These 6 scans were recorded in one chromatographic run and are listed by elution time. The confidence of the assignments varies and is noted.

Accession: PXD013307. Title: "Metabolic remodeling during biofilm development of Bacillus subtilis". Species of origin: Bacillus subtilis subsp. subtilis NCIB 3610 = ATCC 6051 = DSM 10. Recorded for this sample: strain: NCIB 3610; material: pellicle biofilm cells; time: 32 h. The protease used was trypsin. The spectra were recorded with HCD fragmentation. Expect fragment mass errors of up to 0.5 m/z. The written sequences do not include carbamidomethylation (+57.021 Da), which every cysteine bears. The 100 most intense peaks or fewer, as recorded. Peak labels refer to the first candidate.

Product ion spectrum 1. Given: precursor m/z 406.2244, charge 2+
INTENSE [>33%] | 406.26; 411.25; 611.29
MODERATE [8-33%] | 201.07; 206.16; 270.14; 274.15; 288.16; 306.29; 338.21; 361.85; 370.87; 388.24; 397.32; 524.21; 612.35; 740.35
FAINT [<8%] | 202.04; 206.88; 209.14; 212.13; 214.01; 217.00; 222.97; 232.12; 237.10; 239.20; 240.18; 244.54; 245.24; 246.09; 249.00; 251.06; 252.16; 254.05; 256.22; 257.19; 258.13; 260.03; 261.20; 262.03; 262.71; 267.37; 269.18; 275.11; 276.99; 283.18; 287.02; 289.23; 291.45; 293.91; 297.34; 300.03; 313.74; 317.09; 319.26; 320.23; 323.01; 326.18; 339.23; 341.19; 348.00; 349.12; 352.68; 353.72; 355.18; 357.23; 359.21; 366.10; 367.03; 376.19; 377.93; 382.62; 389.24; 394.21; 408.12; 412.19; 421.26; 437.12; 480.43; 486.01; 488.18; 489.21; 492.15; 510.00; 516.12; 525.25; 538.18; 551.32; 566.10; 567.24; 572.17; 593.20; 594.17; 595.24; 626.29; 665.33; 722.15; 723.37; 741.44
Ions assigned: y2 274.15; y3 411.25; y4 524.21; y5 611.29; y5 2+ 306.29; y6 740.35; y6 2+ 370.87; b2 201.07; b3 288.16; b5 538.18; y3-NH3 394.21; y6-H2O 2+ 361.85; b3-H2O 270.14; precursor-H2O 2+ 397.32; y3 isotope 412.19; y4 isotope 525.25; y5 isotope 612.35; y6 isotope 741.44
Sequences that fit:
1. AESLHVR (99%)
Molecular formula: C34H58N12O11; Mass error: -0.7 ppm; Share of listed intensity explained: 52%; Cleavages seen: 5 of 6; Cleavage: one end was not made by the enzyme

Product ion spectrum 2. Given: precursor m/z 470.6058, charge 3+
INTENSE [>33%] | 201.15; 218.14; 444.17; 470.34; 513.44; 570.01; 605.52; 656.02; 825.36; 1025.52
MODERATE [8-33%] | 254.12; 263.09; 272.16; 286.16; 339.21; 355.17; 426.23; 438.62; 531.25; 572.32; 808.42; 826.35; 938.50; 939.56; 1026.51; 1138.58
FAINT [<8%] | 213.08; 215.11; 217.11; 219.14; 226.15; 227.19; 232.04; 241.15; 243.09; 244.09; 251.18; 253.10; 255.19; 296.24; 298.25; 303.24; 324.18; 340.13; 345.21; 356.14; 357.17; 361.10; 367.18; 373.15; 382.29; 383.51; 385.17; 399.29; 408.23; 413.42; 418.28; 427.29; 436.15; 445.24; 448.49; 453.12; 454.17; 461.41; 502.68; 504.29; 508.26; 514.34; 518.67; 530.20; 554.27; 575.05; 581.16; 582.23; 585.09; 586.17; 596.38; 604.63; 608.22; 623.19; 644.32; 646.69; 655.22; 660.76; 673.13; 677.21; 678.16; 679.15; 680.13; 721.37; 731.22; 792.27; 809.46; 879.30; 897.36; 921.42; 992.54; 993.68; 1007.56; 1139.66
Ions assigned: y2 218.14; y4 444.17; y5 572.32; y8 825.36; y9 938.50; y10 1025.52; y10 2+ 513.44; y11 1138.58; y11 2+ 570.01; y12 2+ 605.52; y13 2+ 656.02; b2 201.15; b3 272.16; b4 385.17; y4-H2O 426.23; y5-H2O 554.27; y8-NH3 808.42; b3-H2O 254.12; b4-H2O 367.18; y4 isotope 445.24; y8-NH3 isotope 809.46; y8 isotope 826.35; y9 isotope 939.56; y10 isotope 1026.51; y11 isotope 1139.66
Sequences that fit:
1. VTALSID[Dehydrated]GVKPEAK (85%)
2. something unlisted (15%)
Molecular formula: C63H108N16O20; Mass error: +2.1 ppm; Share of listed intensity explained: 61%; Cleavages seen: 9 of 13

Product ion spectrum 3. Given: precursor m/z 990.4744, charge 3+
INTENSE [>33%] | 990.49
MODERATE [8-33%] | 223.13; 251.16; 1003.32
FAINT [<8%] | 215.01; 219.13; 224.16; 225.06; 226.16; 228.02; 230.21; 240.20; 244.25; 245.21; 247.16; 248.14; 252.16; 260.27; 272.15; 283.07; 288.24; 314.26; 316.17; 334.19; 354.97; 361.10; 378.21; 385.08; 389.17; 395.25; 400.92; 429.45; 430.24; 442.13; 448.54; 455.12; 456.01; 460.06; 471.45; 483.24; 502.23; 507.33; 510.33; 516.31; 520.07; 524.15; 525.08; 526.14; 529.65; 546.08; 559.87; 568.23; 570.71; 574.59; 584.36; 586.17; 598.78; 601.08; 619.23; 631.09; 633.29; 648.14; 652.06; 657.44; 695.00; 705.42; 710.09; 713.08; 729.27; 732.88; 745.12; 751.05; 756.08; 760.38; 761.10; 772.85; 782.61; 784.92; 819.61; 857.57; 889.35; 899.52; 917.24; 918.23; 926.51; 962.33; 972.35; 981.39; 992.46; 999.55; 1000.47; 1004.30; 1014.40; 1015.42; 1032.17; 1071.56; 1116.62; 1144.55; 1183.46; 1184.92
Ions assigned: y2 288.24; y3 389.17; y4 502.23; y6 760.38; y7 889.35; y8 1003.32; y9 1116.62; b2 247.16; b3 378.21; b14 2+ 819.61; b9-H2O 1014.40; a2 219.13
Sequences that fit:
1. VFMTSQNHSYVVDEQSINEEELTIR isolated at M+1 (95%)
Molecular formula: C127H198N34O46S; Share of listed intensity explained: 11%; Cleavages seen: 10 of 24

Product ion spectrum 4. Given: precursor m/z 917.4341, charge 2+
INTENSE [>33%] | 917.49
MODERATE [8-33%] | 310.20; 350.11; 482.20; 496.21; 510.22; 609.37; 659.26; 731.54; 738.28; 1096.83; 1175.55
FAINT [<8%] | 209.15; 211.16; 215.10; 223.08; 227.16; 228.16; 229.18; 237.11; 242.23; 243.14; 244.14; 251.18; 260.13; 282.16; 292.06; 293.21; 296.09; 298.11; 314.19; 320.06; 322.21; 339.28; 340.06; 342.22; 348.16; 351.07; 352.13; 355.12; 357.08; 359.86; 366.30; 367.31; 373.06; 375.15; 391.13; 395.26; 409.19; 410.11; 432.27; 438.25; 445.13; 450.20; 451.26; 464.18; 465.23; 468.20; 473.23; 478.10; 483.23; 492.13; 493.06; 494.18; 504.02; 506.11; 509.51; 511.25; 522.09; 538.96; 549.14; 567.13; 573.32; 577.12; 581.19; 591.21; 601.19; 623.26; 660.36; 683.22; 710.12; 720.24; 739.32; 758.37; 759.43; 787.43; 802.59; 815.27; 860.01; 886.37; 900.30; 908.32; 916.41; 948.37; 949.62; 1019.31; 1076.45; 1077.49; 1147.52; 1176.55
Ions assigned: none
Sequences that fit: no peptide assigned

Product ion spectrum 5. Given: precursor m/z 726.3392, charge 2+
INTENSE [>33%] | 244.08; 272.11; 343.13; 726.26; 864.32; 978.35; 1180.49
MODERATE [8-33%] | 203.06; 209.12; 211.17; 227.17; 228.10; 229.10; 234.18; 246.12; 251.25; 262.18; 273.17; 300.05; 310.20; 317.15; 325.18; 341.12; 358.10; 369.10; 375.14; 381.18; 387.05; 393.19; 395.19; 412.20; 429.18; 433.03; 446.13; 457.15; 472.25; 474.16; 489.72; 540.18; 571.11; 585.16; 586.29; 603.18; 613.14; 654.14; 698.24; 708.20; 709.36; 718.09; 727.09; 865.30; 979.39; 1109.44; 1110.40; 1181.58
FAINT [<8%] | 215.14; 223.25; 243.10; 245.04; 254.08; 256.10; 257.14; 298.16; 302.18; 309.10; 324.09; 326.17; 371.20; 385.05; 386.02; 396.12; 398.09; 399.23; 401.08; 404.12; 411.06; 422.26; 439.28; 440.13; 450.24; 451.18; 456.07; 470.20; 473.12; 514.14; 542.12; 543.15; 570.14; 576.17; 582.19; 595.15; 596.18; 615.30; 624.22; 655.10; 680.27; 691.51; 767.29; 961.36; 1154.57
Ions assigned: y2 262.18; y3 393.19; y4 540.18; y5 654.14; y6 767.29; y7 864.32; y8 978.35; y8 2+ 489.72; y9 1109.44; y10 1180.49; b3 272.11; b4 343.13; b5 474.16; y8-NH3 961.36; b3-H2O 254.08; b4-H2O 325.18; b5-H2O 456.07; b6-H2O 570.14; b6-NH3 571.11; a3 244.08; a5 446.13; y3-H2O or y6-H2O 2+ 375.14; y5 isotope 655.10; y7 isotope 865.30; y8 isotope 979.39; y9 isotope 1110.40; y10 isotope 1181.58
Sequences that fit:
1. DGVAMNPLNFMDK (99%)
Molecular formula: C62H98N16O20S2; Mass error: +3.7 ppm; Share of listed intensity explained: 49%; Cleavages seen: 9 of 12

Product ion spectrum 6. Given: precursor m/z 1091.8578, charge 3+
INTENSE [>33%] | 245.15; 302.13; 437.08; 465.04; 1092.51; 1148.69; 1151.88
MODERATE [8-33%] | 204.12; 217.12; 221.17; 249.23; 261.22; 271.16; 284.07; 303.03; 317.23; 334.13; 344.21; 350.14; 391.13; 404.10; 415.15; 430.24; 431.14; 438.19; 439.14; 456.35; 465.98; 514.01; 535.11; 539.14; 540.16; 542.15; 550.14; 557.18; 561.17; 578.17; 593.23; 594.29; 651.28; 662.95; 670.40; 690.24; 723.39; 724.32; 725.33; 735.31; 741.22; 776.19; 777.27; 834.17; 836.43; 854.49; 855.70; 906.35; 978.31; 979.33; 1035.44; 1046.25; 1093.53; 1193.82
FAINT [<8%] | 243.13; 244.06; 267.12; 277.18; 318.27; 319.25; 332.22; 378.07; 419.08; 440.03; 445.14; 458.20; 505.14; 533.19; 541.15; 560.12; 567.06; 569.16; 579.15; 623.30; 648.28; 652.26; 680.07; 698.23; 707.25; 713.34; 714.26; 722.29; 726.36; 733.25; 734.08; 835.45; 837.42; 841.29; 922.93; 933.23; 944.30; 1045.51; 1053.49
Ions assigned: y2 204.12; y3 317.23; y4 430.24; y5 593.23; y6 722.29; y7 835.45; y8 906.35; b2 245.15; b3 302.13; b4 465.04; b5 578.17; b6 725.33; b20 2+ 1148.69; b3-H2O 284.07; b5-H2O 560.12; b6-H2O 707.25; a2 217.12; a4 or b7 2+ 437.08; b4 isotope 465.98; b5 isotope 579.15; b6 isotope 726.36
Sequences that fit:
1. DEGYLFFTPDSDVHSQETLDAALEYLLGK (99%)
Molecular formula: C148H217N33O51; Mass error: +3.5 ppm; Share of listed intensity explained: 34%; Cleavages seen: 13 of 28